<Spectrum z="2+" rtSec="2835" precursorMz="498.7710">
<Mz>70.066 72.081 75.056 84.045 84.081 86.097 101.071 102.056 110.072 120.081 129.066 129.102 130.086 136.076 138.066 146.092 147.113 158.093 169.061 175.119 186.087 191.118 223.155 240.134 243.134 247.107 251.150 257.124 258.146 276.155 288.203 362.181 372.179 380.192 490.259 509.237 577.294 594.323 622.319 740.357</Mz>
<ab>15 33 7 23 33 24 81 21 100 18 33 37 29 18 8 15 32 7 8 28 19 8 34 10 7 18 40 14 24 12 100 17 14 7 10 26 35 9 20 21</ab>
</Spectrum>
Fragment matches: 72.081 imm. V, 84.045 imm. E-H2O, 84.081 imm. K-NH3, 86.097 imm. L/I, 102.056 imm. E, 110.072 imm. H, 129.102 y1-H2O, 130.086 y1-NH3, 147.113 y1, 223.155 a2, 243.134 internal LE, 251.150 b2, 258.146 y2-H2O, 276.155 y2, 362.181 b3-H2O, 372.179 internal LEE, 380.192 b3, 490.259 parent-NH3++, 509.237 b4, 594.323 a5, 622.319 b5
Best hit: HLEEIVEK
Match confidence: 0.99
Modified residues: none | Error: -1.3 ppm | Backbone bonds with an ion: 6 of 7 | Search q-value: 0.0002 | Organism: Homo sapiens

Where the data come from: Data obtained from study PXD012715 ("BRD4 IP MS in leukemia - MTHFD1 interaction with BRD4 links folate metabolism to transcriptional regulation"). Species sampled: Homo sapiens. Sample details: strain: MV4-11; material: nuclear extract of leukemia cells; treatment: anti-BRD4 pull-down; extract: BRD4 immunopurification, on-bead digest. Digestion was done with trypsin. Measured on Q Exactive (HCD).